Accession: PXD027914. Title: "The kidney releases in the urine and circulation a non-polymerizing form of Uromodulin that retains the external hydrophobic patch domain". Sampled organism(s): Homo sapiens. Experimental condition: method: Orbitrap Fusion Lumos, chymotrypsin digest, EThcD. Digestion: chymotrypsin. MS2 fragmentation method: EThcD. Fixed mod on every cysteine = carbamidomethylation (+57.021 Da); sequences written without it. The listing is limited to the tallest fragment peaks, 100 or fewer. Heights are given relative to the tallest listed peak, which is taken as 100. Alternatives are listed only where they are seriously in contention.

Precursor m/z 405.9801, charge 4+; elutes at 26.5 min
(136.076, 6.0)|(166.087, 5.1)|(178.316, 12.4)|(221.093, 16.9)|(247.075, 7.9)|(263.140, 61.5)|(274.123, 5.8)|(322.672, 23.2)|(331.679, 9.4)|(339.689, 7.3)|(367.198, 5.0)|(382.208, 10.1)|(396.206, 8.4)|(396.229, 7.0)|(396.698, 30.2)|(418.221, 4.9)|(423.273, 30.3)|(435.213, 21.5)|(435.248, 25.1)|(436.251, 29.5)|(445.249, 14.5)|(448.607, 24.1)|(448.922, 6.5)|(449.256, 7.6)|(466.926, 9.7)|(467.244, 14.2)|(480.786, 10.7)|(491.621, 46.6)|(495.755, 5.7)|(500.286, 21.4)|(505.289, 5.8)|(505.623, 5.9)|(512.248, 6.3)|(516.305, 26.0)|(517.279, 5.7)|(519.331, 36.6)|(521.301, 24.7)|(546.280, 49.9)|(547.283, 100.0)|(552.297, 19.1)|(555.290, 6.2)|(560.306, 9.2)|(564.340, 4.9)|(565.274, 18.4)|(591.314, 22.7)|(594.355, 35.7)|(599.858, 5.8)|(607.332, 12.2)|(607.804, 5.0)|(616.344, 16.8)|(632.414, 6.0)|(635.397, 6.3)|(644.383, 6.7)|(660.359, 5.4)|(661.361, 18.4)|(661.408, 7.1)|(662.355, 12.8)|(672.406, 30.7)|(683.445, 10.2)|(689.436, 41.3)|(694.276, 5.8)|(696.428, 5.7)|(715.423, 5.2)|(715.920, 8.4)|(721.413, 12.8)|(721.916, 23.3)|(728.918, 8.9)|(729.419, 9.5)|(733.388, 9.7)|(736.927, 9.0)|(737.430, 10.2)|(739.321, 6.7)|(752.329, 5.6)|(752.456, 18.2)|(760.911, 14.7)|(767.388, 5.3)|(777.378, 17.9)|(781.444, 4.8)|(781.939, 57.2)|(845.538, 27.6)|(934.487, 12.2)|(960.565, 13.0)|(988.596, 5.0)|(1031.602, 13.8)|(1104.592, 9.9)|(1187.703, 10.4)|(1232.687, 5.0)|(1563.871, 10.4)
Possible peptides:
#1 YLPKLGRDARREF	99%
Modifications: none
Calculated mass: 1619.8896 Da
Taxon: Homo sapiens
Precursor neutral mass: 1619.891 Da
Explained peaks: 136.076 is immonium Y, 166.087 is y(1), 331.679 is z(5)^2, 339.689 is y(5)^2, 423.273 is c(7)^2, 435.213 is z(3), 448.607 is c(11)^3, 448.922 is y(11)^3, 449.256 is y(11)^3 M+1, 467.244 is z(7)^2, 480.786 is c(8)^2, 491.621 is c(12)^3, 495.755 is z(8)^2, 516.305 is c(9)^2, 519.331 is c(4), 552.297 is z(9)^2, 560.306 is y(9)^2, 591.314 is z(4), 594.355 is c(10)^2, 607.332 is y(4), 616.344 is z(10)^2, 632.414 is c(5), 660.359 is y(5)-H2O, 662.355 is z(5), 672.406 is b(6), 689.436 is c(6), 721.413 is z(12)^2, 729.419 is y(12)^2, 736.927 is c(12)^2, 737.430 is c(12)^2 M+1, 777.378 is z(6), 845.538 is c(7), 934.487 is z(7)+H, 960.565 is c(8), 1031.602 is c(9), 1104.592 is z(9)+H, 1187.703 is c(10), 1232.687 is z(10)+H